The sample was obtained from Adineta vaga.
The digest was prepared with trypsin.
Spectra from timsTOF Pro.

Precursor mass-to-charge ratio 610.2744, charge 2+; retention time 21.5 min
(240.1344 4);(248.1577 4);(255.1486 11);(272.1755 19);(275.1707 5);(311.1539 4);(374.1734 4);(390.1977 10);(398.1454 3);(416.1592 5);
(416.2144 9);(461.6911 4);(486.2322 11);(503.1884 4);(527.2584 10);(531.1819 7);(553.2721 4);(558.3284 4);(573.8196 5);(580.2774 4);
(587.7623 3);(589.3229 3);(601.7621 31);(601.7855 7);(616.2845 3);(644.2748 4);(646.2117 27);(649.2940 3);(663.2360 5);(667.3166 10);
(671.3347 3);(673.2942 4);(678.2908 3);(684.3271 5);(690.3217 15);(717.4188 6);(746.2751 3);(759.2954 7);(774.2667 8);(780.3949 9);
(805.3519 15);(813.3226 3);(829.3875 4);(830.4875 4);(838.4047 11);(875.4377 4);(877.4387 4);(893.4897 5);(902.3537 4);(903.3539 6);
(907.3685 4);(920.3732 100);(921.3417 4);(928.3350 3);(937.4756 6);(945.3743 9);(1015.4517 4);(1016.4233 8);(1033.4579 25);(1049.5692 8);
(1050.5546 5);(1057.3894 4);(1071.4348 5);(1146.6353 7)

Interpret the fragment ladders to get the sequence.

With m/z 610.2744 and charge 2+, the precursor has a neutral mass of 1218.534 Da.

With water plus a proton (19.018) as the starting point, the y ladder from the C-terminus reads:
y2 275.1707: +256.1529 = a gap (could be K + Q, in either order)
y3 390.1977: +115.0270 = D
y4 527.2584: +137.0607 = H
y5 690.3217: +163.0633 = Y
y6 805.3519: +115.0302 = D
y7 920.3732: +115.0213 = D
y8 1033.4579: +113.0847 = L/I
The gap from the last y ion to the whole peptide (MH+) is 186.08, which corresponds to W

Sequence with mass gaps: WLDDYHD[256.1529 Da]. Leu and Ile weigh the same, so both are written L.

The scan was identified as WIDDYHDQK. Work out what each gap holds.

Gap 256.1529 -> QK (256.154)
Calculated mass 1218.531 Da; observed 1218.534 Da.

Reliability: very strong, 99%
Interpreted peaks: 920.3732 is y7, 601.7621 is precursor-NH3²⁺, 1033.4579 is y8, 272.1755 is a2, 690.3217 is y5, 805.3519 is y6, 390.1977 is y3, 527.2584 is y4, 945.3743 is b7, 1016.4233 is y8-NH3, 531.1819 is int. DDYH, 903.3539 is y7-NH3, 275.1707 is y2, 416.1592 is int. DYH, 1015.4517 is y8-H2O, 673.2942 is y5-NH3